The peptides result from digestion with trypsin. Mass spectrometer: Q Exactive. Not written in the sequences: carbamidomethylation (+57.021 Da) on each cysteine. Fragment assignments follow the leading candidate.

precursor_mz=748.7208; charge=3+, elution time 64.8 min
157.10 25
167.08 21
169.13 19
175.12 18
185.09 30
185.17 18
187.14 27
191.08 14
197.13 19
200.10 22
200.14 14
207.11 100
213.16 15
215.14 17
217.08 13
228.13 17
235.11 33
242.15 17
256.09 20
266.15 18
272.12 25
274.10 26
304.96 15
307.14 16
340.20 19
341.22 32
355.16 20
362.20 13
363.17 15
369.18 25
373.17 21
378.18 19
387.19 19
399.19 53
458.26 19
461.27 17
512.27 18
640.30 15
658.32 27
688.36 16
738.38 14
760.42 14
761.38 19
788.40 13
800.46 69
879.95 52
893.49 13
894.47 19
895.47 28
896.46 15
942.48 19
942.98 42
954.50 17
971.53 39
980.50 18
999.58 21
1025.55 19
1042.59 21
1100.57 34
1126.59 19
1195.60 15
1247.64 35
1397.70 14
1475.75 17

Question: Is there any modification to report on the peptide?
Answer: Nope.

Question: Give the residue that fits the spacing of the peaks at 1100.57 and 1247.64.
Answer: Measured gap 147.07 versus residue mass 147.07: a match to phenylalanine (F).

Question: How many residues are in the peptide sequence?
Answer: 22 residues in total.

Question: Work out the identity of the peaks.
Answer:
  362.20 y3
  461.27 y4
  800.46 y8
  971.53 y10
  1100.57 y11
  1247.64 y12
  1475.75 y14
  738.38 y14^2
  879.95 y17^2
  157.10 b2
  272.12 b3
  373.17 b4
  954.50 y10-17
  355.16 b4-18
  1126.59 b11-18
  340.20 PGGK internal
  387.19 GDTL internal
  399.19 PSVD internal
  512.27 PSVDL internal

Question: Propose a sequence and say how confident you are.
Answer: VGDTLPSVDLFEGNPGGKVNTK 99%

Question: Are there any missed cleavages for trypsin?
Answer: 1: after K18.

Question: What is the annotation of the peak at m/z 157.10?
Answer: You are looking at b2 at m/z 157.10, which corresponds to the first 2 residues (VG), charge 1+.